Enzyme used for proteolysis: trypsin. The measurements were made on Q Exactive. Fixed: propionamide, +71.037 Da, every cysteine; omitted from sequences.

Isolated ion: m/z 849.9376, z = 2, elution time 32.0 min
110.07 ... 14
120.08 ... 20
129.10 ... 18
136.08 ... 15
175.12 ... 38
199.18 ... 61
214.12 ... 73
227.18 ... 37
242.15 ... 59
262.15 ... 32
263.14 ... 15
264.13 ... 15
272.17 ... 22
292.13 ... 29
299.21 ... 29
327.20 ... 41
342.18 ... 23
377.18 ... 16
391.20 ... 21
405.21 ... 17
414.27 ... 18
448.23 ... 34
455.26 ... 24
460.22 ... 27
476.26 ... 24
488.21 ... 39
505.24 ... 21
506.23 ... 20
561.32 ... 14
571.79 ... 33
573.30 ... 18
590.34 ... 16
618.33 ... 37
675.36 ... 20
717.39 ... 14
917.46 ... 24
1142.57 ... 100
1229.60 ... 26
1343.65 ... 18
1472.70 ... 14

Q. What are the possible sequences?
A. {"LLENSPQNQNLWSR": 0.99}

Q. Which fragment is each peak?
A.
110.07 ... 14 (n/a)
120.08 ... 20 (n/a)
129.10 ... 18 (n/a)
136.08 ... 15 (n/a)
175.12 ... 38 (y1)
199.18 ... 61 (a2)
214.12 ... 73 (n/a)
227.18 ... 37 (b2)
242.15 ... 59 (n/a)
262.15 ... 32 (y2)
263.14 ... 15 (n/a)
264.13 ... 15 (n/a)
272.17 ... 22 (n/a)
292.13 ... 29 (n/a)
299.21 ... 29 (n/a)
327.20 ... 41 (n/a)
342.18 ... 23 (n/a)
377.18 ... 16 (n/a)
391.20 ... 21 (n/a)
405.21 ... 17 (n/a)
414.27 ... 18 (n/a)
448.23 ... 34 (y3)
455.26 ... 24 (n/a)
460.22 ... 27 (n/a)
476.26 ... 24 (n/a)
488.21 ... 39 (n/a)
505.24 ... 21 (n/a)
506.23 ... 20 (n/a)
561.32 ... 14 (n/a)
571.79 ... 33 (y9++)
573.30 ... 18 (n/a)
590.34 ... 16 (n/a)
618.33 ... 37 (n/a)
675.36 ... 20 (y5)
717.39 ... 14 (n/a)
917.46 ... 24 (y7)
1142.57 ... 100 (y9)
1229.60 ... 26 (y10)
1343.65 ... 18 (y11)
1472.70 ... 14 (n/a)

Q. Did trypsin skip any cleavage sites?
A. It has none.